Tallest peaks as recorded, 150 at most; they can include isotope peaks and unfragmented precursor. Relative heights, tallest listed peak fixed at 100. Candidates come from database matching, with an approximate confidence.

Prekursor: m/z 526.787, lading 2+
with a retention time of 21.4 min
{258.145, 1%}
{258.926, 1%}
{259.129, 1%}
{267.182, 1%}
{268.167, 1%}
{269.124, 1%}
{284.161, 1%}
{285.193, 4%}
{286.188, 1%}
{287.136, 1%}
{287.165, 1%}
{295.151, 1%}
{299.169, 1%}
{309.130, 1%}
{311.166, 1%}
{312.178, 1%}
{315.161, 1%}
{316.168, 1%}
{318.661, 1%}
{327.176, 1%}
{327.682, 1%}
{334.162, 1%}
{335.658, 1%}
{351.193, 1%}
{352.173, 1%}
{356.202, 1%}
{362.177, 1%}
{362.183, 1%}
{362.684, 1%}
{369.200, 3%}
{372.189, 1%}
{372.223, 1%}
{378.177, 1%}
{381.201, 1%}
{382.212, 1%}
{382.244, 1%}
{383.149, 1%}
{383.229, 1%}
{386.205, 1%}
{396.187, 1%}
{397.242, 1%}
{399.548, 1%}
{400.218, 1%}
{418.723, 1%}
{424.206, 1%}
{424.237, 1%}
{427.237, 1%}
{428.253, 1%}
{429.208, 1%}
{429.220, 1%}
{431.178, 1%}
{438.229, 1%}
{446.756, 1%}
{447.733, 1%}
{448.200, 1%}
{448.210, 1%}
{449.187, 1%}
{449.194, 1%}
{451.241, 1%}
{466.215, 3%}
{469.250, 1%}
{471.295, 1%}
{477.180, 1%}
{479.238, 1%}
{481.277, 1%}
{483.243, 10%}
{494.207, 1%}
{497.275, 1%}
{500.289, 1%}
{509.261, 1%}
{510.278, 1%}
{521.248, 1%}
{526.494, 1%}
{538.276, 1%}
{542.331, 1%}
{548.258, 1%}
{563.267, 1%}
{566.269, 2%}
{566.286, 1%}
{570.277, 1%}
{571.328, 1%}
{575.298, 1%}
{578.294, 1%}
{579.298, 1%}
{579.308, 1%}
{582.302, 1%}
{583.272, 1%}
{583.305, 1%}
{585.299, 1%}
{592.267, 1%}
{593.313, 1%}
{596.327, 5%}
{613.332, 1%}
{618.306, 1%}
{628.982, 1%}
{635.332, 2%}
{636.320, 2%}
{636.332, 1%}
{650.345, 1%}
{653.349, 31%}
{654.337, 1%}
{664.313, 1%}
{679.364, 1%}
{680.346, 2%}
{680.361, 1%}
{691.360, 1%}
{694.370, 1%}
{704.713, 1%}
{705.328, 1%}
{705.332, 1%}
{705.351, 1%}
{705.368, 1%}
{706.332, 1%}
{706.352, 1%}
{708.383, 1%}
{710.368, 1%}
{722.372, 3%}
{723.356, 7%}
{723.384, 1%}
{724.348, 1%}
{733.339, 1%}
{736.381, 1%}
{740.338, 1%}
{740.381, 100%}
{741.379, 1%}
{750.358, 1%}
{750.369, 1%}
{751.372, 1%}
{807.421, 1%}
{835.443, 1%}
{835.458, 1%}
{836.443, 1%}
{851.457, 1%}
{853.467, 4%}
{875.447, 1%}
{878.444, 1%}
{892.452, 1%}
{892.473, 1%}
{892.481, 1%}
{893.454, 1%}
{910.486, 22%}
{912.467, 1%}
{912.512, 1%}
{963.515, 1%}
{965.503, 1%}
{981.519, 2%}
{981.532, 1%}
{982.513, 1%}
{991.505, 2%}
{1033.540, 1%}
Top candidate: AAGISGLNGHR
Estimated confidence: very strong, 99%
Alternatives: none in contention
Modifications: none
Calculated monoisotopic mass: 1051.5523 Da
Share of listed intensity explained: 78%
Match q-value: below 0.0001
Measured neutral mass: 1051.559 Da
Order not fixed by the main ion series: none
Ion assignments: 312.178 y2, 369.200 y3, 483.243 y4, 596.327 y5, 653.349 y6, 327.176 y6^2, 740.381 y7, 853.467 y8, 427.237 y8^2, 910.486 y9, 981.519 y10, 400.218 b5, 878.444 b10, 295.151 y2-NH3, 352.173 y3-NH3, 466.215 y4-NH3, 636.320 y6-NH3, 318.661 y6-NH3^2, 722.372 y7-H2O, 723.356 y7-NH3, 362.183 y7-NH3^2, 835.458 y8-H2O, 418.723 y8-NH3^2, 892.473 y9-H2O, 963.515 y10-H2O, 382.212 b5-H2O, 723.384 b9-H2O, 372.223 a5, 258.145 internal-GIS, 309.130 internal-NGH, 372.189 internal-SGLN, 741.379 y7 iso1

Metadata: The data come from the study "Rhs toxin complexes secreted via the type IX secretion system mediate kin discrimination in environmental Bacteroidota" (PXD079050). The analysed material came from Chryseobacterium nematophagum. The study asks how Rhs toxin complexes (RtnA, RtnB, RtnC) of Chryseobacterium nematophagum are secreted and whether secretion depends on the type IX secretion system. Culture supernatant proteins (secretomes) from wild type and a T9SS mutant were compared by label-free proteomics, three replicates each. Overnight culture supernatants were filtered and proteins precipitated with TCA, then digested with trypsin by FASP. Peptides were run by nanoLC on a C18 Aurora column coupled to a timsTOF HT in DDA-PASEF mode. Sample details: material: culture supernatant (secreted proteins); time: overnight culture; extract: TCA precipitation. The enzyme used for digestion was trypsin. The data come from timsTOF HT.